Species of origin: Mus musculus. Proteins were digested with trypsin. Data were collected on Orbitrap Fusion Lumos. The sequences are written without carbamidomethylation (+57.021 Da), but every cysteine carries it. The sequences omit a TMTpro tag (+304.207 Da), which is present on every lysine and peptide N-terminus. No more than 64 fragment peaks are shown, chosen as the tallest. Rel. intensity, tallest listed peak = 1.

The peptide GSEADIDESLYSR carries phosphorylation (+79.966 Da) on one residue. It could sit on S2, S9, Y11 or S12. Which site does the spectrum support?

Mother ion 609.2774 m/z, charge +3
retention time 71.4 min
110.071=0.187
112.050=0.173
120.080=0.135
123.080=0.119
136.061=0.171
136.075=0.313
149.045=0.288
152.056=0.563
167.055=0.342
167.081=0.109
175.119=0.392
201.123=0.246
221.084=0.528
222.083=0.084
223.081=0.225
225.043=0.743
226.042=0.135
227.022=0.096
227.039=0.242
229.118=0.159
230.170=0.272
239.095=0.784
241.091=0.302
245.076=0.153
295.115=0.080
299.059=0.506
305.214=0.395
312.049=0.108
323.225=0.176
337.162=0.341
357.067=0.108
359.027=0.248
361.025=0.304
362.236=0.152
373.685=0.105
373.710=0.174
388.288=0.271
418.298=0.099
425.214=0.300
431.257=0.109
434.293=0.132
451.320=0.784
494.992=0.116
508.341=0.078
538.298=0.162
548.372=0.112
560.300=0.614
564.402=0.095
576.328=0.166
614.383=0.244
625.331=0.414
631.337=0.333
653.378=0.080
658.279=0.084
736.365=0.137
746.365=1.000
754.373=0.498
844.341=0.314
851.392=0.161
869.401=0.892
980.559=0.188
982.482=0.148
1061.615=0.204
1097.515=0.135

The residue carrying it is S2: GS[+79.9663]EADIDESLYSR. The fragment evidence, y5 at 625.331, y6 at 754.373 and y7 at 869.401, agrees with S2 but not with S9. Localization to S2 is in line with y5 at 625.331, y6 at 754.373 and y7 at 869.401; localization to Y11 is not. Agreement with y5 at 625.331, y6 at 754.373 and y7 at 869.401 is found for S2 but not for S12.

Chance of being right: 0.99
Marked peaks:
mz,ion
175.119,y1
425.214,y3
538.298,y4
625.331,y5
754.373,y6
869.401,y7
982.482,y8
1097.515,y9
362.236,b1
658.279,b3
844.341,b5
736.365,y6-H2O
851.392,y7-H2O
431.257,b2-H3PO4
560.300,b3-H3PO4
631.337,b4-H3PO4
746.365,b5-H3PO4
136.075,Imm-Y
305.214,cleaved tag